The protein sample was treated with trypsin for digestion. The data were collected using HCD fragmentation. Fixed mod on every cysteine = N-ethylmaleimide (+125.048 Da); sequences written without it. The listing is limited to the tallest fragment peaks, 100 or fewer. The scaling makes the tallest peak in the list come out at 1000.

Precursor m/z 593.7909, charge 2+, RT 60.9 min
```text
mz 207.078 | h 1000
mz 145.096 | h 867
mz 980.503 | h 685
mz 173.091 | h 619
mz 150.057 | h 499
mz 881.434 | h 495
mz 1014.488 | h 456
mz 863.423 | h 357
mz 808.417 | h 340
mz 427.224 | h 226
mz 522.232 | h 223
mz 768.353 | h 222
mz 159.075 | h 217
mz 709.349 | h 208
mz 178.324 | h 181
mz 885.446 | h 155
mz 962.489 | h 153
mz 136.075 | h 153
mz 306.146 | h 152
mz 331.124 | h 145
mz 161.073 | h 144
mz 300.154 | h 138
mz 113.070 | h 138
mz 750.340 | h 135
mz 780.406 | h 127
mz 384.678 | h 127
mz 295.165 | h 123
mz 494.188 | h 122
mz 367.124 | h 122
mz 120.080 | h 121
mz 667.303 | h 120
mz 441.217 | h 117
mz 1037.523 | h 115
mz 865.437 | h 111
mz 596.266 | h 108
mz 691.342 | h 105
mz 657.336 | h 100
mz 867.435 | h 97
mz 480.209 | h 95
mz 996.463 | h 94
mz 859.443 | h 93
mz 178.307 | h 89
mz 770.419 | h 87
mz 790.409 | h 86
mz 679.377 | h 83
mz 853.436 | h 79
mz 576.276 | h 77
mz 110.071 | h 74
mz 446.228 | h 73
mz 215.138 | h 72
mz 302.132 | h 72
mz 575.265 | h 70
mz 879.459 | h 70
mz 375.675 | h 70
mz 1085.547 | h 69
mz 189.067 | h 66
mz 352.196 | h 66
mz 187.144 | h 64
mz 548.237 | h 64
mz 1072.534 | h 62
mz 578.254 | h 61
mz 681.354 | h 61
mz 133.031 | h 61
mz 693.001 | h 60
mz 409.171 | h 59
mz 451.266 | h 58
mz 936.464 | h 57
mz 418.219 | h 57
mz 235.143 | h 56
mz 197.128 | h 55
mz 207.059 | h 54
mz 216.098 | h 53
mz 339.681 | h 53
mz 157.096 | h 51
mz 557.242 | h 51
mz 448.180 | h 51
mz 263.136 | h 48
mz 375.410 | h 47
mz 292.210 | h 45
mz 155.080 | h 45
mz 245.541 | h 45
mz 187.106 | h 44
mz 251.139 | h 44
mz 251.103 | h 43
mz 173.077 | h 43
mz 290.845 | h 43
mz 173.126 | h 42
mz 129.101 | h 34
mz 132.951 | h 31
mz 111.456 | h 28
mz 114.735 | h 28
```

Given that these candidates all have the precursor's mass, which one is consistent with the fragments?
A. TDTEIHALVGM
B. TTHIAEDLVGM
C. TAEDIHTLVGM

Best fit: C
Per candidate, the matched b and y ions number 10 for A, 10 for B and 16 for C.

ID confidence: confident
Ion assignments: {"y2": 207.078, "a2": 145.096, "b9": 980.503, "b2": 173.091, "y1": 150.057, "b8": 881.434, "y9": 1014.488, "b8-H2O": 863.423, "b7": 768.353, "y8": 885.446, "b9-H2O": 962.489, "y3": 306.146, "b7-H2O": 750.340, "b7^2": 384.678, "b6": 667.303, "b8^2": 441.217, "b10": 1037.523, "y6": 657.336, "y8-H2O": 867.435, "y7": 770.419, "a8": 853.436, "immonium H": 110.071, "internal-TL": 215.138, "b3": 302.132, "b7-H2O^2": 375.675, "y2-H2O": 189.067, "internal-IHT": 352.196, "internal-TL-CO": 187.144, "internal-HTLV": 451.266, "internal-TL-H2O": 197.128, "internal-VG": 157.096, "b2-H2O": 155.080, "internal-VG-CO": 129.101}